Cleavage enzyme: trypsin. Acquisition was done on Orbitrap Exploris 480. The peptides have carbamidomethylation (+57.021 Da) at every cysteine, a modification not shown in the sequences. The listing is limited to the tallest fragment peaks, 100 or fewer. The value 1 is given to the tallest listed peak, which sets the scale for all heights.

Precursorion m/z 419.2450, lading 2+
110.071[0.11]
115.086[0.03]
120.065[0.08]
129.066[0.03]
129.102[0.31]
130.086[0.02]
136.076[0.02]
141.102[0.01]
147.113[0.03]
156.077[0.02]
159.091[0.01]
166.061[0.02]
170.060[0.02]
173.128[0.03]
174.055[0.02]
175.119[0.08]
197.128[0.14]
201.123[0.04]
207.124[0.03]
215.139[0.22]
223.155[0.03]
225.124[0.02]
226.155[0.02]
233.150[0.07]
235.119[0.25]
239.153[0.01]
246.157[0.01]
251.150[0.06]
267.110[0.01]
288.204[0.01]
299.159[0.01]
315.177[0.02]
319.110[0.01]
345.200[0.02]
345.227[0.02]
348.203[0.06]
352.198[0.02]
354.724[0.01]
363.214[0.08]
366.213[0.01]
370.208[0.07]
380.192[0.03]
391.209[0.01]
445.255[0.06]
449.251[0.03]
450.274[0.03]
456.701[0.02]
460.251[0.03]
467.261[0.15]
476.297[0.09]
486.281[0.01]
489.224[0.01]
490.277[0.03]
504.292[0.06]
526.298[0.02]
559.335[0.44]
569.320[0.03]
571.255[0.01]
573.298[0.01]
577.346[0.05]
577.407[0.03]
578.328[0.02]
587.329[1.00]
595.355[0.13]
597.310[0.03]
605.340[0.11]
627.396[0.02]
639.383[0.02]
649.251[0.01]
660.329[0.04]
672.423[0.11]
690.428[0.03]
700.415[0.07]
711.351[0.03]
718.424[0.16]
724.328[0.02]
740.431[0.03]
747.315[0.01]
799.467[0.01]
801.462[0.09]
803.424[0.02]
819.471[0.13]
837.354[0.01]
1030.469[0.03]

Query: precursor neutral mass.
First m/z − 1.00728, then × 2: 836.475 Da.

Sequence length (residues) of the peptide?
7 residues in total.

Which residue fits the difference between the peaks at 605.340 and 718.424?
Difference 113.084, in line with leucine or isoleucine (L/I) (residue mass 113.084).

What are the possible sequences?
EIKPHLT (very strong, 99%)

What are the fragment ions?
[(587.329, "b5-H2O"), (235.119, "int. PH"), (215.139, "a2"), (718.424, "b6"), (467.261, "y4"), (595.355, "y5"), (110.071, "imm. H"), (605.340, "b5"), (476.297, "int. IKPH"), (363.214, "int. KPH"), (120.065, "y1"), (370.208, "y3"), (233.150, "y2"), (700.415, "b6-H2O"), (251.150, "int. HL"), (348.203, "int. PHL"), (577.346, "y5-H2O"), (449.251, "y4-H2O"), (690.428, "y6-H2O"), (223.155, "int. HL-CO"), (207.124, "int. PH-CO"), (450.274, "b4-H2O"), (352.198, "y3-H2O"), (225.124, "b2-H2O"), (578.328, "y5-NH3"), (226.155, "int. KP"), (354.724, "y6++")]

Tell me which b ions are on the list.
b5 and b6.

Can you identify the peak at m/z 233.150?
Identity of m/z 233.150: y2 - the last 2 residues (LT), charge 1+.

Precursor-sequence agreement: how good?
Theory gives m/z 419.2451; the error is then -0.2 ppm.